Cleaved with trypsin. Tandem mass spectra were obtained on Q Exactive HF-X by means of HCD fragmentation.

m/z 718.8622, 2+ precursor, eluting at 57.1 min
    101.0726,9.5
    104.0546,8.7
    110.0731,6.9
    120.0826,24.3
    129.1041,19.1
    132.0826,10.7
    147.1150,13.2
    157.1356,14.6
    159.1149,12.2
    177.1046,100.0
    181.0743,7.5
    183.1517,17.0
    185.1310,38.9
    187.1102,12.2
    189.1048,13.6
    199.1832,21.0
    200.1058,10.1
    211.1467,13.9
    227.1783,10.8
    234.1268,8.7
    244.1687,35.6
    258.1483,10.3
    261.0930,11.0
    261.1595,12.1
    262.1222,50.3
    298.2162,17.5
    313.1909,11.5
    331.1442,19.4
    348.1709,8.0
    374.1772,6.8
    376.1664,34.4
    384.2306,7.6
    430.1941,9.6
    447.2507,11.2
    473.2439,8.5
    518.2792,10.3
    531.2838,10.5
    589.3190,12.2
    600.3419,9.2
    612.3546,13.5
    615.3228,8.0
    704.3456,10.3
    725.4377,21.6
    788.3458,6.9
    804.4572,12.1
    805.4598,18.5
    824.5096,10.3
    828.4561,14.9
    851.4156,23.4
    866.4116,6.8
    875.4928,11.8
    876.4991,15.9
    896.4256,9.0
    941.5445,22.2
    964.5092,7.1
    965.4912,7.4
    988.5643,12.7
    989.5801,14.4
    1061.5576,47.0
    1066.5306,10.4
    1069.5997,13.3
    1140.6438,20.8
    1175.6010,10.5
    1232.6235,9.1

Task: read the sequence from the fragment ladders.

The precursor, m/z 718.8622 with charge state 2+, has neutral mass 1435.710 Da.

y series | from C-terminus | start H2O + H+ (19.018):
y1 147.1150: +128.0972 = K
y2 261.1595: +114.0445 = N
y4 518.2792: +257.1197 = a gap consistent with A + W, or E + K, or E + Q
y5 589.3190: +71.0398 = A
y6 704.3456: +115.0266 = D
y7 851.4156: +147.0700 = F
y8 964.5092: +113.0936 = L/I
y9 1061.5576: +97.0484 = P
y10 1175.6010: +114.0434 = N
y11 1232.6235: +57.0225 = G
From the last y ion to the whole peptide (MH+): 204.09 = a gap consistent with F + G

The b ladder begins at 1.007 (a proton) and is read from the N-terminus:
b2 262.1222: +261.1149 = a gap consistent with F + N
b3 376.1664: +114.0442 = N

Result: <gap 204.09>GNPLFDA<gap 257.1197>NK, incomplete where a mass is shown. Each L may be isoleucine.

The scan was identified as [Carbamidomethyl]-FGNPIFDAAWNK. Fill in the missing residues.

- [Carbamidomethyl]-F: calculated 204.090, observed 204.09
- AW: calculated 257.116, observed 257.1197
The peptide's calculated mass is 1435.688 Da.

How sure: 0.85
Peak identities: a1 (177.1046) | b2 (262.1222) | y9 (1061.5576) | b3 (376.1664) | immonium F (120.0826) | y7 (851.4156) | y1-H2O (129.1041) | y1 (147.1150) | y5 (589.3190) | y2 (261.1595) | y9++ (531.2838) | y10 (1175.6010) | y4 (518.2792) | y6 (704.3456) | y11 (1232.6235) | a2 (234.1268) | PIFD internal (473.2439) | PIFDAA internal (615.3228) | a3 (348.1709) | y8 (964.5092)